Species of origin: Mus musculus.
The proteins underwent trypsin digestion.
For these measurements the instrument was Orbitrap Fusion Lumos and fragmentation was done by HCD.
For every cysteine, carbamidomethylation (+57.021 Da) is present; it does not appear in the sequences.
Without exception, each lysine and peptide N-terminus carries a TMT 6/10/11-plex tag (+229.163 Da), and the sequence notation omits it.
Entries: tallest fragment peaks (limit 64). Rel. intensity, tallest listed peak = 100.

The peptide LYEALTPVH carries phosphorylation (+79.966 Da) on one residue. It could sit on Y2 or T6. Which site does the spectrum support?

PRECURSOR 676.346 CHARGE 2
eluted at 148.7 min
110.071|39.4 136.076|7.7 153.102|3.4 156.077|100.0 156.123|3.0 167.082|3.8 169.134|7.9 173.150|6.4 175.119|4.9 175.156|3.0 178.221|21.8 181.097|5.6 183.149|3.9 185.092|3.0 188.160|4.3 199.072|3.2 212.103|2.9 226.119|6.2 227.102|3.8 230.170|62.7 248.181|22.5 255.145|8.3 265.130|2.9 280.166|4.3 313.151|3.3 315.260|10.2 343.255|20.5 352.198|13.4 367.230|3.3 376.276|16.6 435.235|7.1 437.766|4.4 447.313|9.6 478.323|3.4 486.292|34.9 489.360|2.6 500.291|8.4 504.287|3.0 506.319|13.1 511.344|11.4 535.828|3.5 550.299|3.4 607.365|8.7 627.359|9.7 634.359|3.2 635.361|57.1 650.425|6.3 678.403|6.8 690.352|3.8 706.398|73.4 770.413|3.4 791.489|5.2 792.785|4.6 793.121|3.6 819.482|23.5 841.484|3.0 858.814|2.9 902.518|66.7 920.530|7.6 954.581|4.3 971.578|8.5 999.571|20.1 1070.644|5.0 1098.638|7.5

The ions b3 at 635.361, b4 at 706.398 and b5 at 819.482 fit T6 and not Y2. Site: T6. Peptide: LYEALT[Phospho]PVH.

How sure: 0.99
What each peak is: 156.077 y1 | 706.398 b4 | 902.518 b6-H3PO4 | 230.170 cleaved tag | 635.361 b3 | 110.071 imm. H | 819.482 b5 | 343.255 b1 | 999.571 b7-H3PO4 | 352.198 y3 | 506.319 b2 | 315.260 a1 | 627.359 precursor-H3PO4++ | 607.365 a3 | 255.145 y2 | 136.076 imm. Y | 1098.638 b8-H3PO4 | 435.235 y4-H3PO4 | 678.403 a4 | 791.489 a5 | 478.323 a2